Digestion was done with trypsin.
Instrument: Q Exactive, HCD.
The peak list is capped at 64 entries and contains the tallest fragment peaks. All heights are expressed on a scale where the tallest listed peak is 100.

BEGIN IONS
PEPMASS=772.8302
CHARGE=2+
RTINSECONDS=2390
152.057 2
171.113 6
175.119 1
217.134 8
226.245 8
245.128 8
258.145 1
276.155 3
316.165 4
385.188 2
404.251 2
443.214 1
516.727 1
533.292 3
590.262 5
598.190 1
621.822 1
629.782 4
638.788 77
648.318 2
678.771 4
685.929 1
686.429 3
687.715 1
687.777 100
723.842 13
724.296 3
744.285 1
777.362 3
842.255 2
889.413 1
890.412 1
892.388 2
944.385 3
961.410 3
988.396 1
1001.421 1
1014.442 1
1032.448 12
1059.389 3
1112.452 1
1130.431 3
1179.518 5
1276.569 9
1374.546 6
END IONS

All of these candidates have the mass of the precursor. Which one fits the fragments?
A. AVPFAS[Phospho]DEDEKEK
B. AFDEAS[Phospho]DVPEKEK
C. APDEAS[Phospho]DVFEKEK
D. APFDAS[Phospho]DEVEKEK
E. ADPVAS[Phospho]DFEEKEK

AVPFAS[Phospho]DEDEKEK, choice A.

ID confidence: secure, 99%
Ion assignments: 687.777 y(11) 2+, 638.788 y(11)-H3PO4 2+, 723.842 prec-H3PO4 2+, 1032.448 y(9)-H3PO4, 1276.569 y(11)-H3PO4, 217.134 PF-CO internal, 245.128 PF internal, 1374.546 y(11), 171.113 b(2), 1179.518 y(10)-H3PO4, 590.262 y(10)-H3PO4 2+, 678.771 y(11)-H2O 2+, 316.165 PFA internal, 1130.431 y(9), 533.292 y(4), 777.362 y(6), 961.410 y(8)-H3PO4, 276.155 y(2), 1059.389 y(8), 892.388 y(7), 404.251 y(3), 648.318 y(5), 598.190 PFAS[Phospho]D internal, 516.727 y(9)-H3PO4 2+, 258.145 y(2)-H2O